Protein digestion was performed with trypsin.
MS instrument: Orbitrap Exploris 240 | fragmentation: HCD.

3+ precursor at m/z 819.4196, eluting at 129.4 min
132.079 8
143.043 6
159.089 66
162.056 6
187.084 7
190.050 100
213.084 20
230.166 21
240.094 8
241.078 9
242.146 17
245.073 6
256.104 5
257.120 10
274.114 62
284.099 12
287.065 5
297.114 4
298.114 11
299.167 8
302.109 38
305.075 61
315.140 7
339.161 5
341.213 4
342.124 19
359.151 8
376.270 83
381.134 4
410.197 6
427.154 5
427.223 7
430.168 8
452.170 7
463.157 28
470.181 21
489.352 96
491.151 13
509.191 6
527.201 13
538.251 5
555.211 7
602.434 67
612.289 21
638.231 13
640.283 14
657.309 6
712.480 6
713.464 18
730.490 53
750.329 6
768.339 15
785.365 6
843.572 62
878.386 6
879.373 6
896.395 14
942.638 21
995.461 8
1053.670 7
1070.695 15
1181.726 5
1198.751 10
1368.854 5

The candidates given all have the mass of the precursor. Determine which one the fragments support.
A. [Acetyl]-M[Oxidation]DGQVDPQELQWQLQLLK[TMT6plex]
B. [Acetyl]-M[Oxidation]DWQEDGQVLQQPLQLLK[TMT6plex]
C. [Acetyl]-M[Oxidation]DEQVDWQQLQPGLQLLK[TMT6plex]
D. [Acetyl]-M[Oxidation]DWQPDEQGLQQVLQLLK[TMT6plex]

D - [Acetyl]-M[Oxidation]DWQPDEQGLQQVLQLLK[TMT6plex].

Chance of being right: 99%
Explained peaks: 376.27 y1; 489.35 y2; 602.43 y3; 730.49 y4; 843.57 y5; 942.64 y6; 1070.70 y7; 1198.75 y8; 1368.85 y10; 190.05 b1; 305.08 b2; 491.15 b3; 712.48 y4-H2O; 713.46 y4-NH3; 1053.67 y7-NH3; 1181.73 y8-NH3; 241.08 b2-CH4SO; 287.07 b2-H2O; 427.15 b3-CH4SO; 555.21 b4-CH4SO; 162.06 a1; 463.16 a3; 213.08 int. PD; 242.15 int. LQ; 245.07 int. DE; 257.12 int. QQ; 274.11 int. DW-CO; 299.17 int. QGL; 302.11 int. DW; 315.14 int. WQ; 341.21 int. QVL; 342.12 int. PDE; 427.22 int. QGLQ; 430.17 int. DWQ; 470.18 int. QPDE; 527.20 int. PDEQG; 640.28 int. PDEQGL; 159.09 immonium W; 230.17 tag ion